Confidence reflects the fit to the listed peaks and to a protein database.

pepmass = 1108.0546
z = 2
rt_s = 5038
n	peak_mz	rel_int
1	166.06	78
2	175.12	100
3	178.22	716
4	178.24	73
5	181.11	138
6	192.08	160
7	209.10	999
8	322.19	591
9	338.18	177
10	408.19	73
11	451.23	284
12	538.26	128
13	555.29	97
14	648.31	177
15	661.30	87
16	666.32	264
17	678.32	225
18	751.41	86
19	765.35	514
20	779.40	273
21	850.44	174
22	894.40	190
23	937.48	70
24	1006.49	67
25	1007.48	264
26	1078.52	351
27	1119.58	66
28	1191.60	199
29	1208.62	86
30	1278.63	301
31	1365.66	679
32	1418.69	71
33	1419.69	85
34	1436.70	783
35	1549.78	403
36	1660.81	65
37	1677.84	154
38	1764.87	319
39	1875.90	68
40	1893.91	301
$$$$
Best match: AHLESQLASSLALESPNEYR
Conf.: 99%
Backbone bonds with an ion: 16 of 19
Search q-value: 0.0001
Stretches of unproven order: A1-H2, P16-E18
Labelled peaks:
209.10	b2+
1436.70	y13+
1365.66	y12+
322.19	b3+
765.35	y6+
1549.78	y14+
1078.52	y9+
1764.87	y16+
1278.63	y11+
1893.91	y17+
451.23	b4+
779.40	b7+
1007.48	y8+
666.32	b6+
678.32	y5+
1191.60	y10+
894.40	y7+
338.18	y2+
648.31	b6-H2O+
850.44	b8+
1677.84	y15+
181.11	a2+
538.26	b5+
175.12	y1+
661.30	y5-NH3+
751.41	a7+
1208.62	b12+
1419.69	y13-NH3+
1418.69	y13-H2O+
937.48	b9+
1875.90	y17-H2O+
1006.49	b10-H2O+
1119.58	b11-H2O+
1660.81	y15-NH3+

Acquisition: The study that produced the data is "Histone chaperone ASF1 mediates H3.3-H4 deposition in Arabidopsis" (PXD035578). Origin (species): Arabidopsis thaliana. Experimental condition: strain: Col-0; method: IP-MS, 140 min gradient, Orbitrap. Digestion was done with trypsin. The experiment used HCD for fragmentation.